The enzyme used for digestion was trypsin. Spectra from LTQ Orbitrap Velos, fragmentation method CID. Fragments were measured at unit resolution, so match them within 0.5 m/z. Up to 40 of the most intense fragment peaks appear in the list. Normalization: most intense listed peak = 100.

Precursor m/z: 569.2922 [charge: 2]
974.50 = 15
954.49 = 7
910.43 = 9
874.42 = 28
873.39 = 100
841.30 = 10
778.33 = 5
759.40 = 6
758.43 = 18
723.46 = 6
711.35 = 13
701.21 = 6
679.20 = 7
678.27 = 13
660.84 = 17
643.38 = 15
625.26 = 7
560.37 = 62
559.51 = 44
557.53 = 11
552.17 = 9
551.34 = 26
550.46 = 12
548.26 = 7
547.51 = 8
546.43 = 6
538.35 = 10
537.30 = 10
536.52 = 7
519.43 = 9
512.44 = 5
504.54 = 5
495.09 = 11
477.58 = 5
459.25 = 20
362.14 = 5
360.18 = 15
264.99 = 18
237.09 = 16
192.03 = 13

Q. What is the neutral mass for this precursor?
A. The calculation (m/z − 1.00728) × 2 returns 1136.570 Da.

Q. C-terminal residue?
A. Lysine, i.e. K.

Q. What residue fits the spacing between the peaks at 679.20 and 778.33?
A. The gap is 99.13, which matches valine (V), residue mass 99.07.

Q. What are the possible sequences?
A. YTDDAIVAAAK
Certainty: firm, 99%
Alternatives: -

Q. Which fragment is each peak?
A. 360.18 is y4, 459.25 is y5, 643.38 is y7, 758.43 is y8, 873.39 is y9, 974.50 is y10, 264.99 is b2, 495.09 is b4, 679.20 is b6, 778.33 is b7, 625.26 is y7-H2O, 362.14 is b3-H2O, 237.09 is a2, 560.37 is prec-H2O++, 759.40 is y8 13C, 874.42 is y9 13C

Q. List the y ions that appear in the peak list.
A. y4, y5, y7, y8, y9 and y10.

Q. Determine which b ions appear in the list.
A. b2, b4, b6 and b7.

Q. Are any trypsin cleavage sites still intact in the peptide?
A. None were missed.

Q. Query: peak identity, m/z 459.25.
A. For m/z 459.25, the assignment is y5: the last 5 residues (VAAAK), charge 1+.